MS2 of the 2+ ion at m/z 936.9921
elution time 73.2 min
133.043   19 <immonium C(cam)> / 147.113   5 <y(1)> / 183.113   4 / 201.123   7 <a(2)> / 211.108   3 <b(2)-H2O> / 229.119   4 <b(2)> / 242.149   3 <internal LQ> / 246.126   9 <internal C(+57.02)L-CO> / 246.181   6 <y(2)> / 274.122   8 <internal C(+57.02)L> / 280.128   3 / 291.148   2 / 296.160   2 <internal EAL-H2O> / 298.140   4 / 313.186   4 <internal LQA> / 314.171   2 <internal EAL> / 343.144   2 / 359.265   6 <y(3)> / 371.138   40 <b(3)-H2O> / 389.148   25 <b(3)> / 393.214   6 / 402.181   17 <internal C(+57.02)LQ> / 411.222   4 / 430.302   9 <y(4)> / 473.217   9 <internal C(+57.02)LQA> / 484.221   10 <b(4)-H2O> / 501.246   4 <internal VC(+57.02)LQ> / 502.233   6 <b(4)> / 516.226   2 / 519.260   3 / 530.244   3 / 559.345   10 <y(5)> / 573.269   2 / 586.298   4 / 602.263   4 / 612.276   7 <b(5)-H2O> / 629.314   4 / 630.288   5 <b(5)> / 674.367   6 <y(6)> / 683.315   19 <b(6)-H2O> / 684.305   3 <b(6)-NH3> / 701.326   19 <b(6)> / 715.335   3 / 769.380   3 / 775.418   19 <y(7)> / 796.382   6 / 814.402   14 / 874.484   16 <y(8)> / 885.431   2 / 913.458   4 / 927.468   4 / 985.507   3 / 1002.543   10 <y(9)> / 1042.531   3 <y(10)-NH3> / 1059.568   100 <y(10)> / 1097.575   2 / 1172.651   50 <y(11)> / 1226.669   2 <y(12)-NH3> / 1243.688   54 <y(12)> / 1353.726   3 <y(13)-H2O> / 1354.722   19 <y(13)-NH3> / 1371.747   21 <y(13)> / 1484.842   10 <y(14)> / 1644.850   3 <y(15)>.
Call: EVC(+57.02)LQALGQVTDEALVK, firm, 99%
Mods: carbamidomethylation on C3
Mass error: +1.8 ppm
Share of listed intensity explained: 87%
Source protein: Leukotriene A-4 hydrolase homolog (SMACR_09169, A0A8S9A0X3)
Species: Sordaria macrospora
Order not shown by the fragments: E1-V2

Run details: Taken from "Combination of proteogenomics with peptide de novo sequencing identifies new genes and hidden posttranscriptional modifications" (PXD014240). This one is from Sordaria macrospora. Experimental condition: strain: R19027 (wild type); genotype: wild type; genome: PRJNA391581; material: mycelium; time: 7 days; medium: BMM liquid medium; method: trypsin digestion, pH 8. Protease for the digest: trypsin.